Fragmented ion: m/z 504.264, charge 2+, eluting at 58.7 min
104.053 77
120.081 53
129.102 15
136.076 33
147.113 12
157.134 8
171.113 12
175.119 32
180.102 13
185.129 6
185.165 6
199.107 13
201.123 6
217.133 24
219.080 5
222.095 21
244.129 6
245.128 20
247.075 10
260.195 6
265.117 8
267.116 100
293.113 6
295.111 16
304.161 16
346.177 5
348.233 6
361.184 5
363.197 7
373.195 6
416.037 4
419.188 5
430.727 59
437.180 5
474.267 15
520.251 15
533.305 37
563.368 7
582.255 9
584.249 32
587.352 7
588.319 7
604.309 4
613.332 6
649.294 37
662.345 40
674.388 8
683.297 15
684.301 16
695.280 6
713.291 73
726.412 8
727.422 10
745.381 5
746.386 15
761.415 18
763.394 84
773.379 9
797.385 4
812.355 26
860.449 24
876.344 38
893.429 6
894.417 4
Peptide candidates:
#1 FPTEGLSTR: 99%
Modified residues: none; Intensity explained: 33%
Annotated peaks: 175.119 y1 +R | 363.197 y3 +ST | 533.305 y5 +GL | 662.345 y6 +E | 763.394 y7 +T | 860.449 y8 +P | 430.727 y8 2+ | 245.128 b2 +FP | 346.177 b3 +T | 745.381 y7-H2O | 373.195 y7-H2O 2+ | 217.133 a2 | 120.081 immonium F

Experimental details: Proteolysis: trypsin. The instrument in this experiment was Orbitrap Exploris 480; ions were fragmented by HCD.